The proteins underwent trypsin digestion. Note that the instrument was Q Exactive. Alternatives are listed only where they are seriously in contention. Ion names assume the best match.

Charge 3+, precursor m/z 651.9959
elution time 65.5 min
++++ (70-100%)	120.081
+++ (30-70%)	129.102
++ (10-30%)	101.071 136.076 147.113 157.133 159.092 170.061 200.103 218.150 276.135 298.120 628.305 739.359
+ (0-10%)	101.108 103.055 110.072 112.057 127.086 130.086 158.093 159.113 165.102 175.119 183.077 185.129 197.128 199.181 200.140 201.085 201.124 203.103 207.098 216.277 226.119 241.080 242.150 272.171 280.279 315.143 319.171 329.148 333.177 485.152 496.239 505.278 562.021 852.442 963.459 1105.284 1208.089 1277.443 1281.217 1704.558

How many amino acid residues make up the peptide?
A total of 17 residues.

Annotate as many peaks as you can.
147.113 y1, 218.150 y2, 333.177 y3, 496.239 y4, 739.359 y7, 852.442 y8, 315.143 b2, 628.305 b5, 129.102 y1-H2O, 130.086 y1-NH3, 200.140 y2-H2O, 201.124 y2-NH3, 963.459 y9-NH3, 298.120 b2-NH3, 157.133 internal-AL-CO, 183.077 internal-EA-H2O, 185.129 internal-AL, 200.103 internal-QA, 201.085 internal-EA, 242.150 internal-QL, 276.135 internal-FQ, 329.148 internal-QEA, 101.071 immonium Q, 101.108 immonium K, 120.081 immonium F, 136.076 immonium Y, 159.092 immonium W

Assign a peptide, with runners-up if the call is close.
WQEALFQAQLGSVYDAK, 99%

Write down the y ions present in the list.
y1, y2, y3, y4, y7 and y8.